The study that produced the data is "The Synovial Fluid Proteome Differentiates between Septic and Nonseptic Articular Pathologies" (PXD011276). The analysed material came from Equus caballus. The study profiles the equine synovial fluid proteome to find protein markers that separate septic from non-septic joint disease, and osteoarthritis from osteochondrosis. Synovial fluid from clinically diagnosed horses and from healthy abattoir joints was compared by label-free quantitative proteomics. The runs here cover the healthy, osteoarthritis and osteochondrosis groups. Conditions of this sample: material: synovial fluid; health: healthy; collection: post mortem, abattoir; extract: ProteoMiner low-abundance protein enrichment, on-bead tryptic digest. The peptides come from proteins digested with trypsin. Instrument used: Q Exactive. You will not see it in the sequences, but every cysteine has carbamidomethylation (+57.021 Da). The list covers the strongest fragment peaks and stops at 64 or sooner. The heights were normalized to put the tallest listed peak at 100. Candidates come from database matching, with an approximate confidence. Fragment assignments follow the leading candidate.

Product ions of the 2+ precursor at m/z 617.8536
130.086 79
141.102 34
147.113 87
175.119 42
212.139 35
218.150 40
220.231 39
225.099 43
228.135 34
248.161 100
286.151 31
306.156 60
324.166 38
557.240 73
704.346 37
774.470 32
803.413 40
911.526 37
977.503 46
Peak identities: y1 147.113, y2 248.161, y8 774.470, y9 911.526, b3 324.166, b7 704.346, b8 803.413, y1-NH3 130.086, b3-H2O 306.156, internal-SH 225.099
Sequence: VSHHSGVVALTK
Match confidence: 0.90
Mods: none; Monoisotopic mass: 1233.6830 Da; Mass error: +7.8 ppm; Matched intensity: 60%; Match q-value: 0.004; Protein: Fibulin-1 (FBLN1, A0A5F5PHD4); Protein positions: 638-649; Measured neutral mass: 1233.693 Da